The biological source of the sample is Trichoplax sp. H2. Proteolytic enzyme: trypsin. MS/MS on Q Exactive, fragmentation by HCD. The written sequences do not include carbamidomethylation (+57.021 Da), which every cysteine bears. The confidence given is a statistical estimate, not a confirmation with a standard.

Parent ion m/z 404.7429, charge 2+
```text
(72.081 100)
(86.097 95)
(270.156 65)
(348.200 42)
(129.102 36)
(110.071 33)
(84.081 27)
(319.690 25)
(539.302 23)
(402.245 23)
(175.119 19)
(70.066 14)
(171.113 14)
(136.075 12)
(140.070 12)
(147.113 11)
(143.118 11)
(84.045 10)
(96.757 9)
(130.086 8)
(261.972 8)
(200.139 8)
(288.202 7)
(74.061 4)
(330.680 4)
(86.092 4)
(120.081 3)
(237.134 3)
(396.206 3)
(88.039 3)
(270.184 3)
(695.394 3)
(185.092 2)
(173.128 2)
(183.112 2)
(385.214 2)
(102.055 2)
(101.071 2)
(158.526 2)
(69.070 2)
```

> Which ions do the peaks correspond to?
72.081	Imm-V
86.097	Imm-L/I
110.071	Imm-H
143.118	a2
171.113	b2
175.119	y1
237.134	internal-VH
270.156	y4^2
270.184	b3
288.202	y2
319.690	y5^2
348.200	y6^2
385.214	y3-NH3
402.245	y3
539.302	y4
695.394	y6

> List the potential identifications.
{"LGVHNLR": "99%"}

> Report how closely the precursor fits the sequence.
Error in ppm: -0.3 (calculated m/z 404.7430).